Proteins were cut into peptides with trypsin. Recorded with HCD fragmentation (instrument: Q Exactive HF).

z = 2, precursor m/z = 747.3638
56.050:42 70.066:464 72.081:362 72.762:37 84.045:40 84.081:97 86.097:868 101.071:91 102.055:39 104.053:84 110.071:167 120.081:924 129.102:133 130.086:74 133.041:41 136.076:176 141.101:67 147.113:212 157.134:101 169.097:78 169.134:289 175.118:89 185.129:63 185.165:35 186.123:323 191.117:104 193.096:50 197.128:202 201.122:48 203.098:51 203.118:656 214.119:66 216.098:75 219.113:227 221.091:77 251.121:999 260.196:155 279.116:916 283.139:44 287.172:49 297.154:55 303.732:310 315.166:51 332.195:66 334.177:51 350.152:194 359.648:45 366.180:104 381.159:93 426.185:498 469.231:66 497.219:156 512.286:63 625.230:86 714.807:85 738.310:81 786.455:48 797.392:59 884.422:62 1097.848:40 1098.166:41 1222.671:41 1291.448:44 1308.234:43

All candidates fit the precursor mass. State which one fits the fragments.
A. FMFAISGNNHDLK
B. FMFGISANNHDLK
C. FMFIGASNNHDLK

Selected: A, FMFAISGNNHDLK.

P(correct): 99%
Fragment ions: 84.08 [Imm-K-NH3]; 86.10 [Imm-L/I]; 104.05 [Imm-M]; 110.07 [Imm-H]; 120.08 [Imm-F]; 129.10 [y1-H2O]; 130.09 [y1-NH3]; 147.11 [y1]; 157.13 [internal-AI-CO]; 185.13 [internal-AI]; 191.12 [internal-FA-CO]; 201.12 [internal-IS]; 219.11 [internal-FA]; 251.12 [a2]; 260.20 [y2]; 279.12 [b2]; 332.20 [internal-FAI]; 350.15 [internal-MFA]; 366.18 [internal-HDL]; 426.19 [b3]; 497.22 [b4]; 512.29 [y4]; 797.39 [y7]; 884.42 [y8]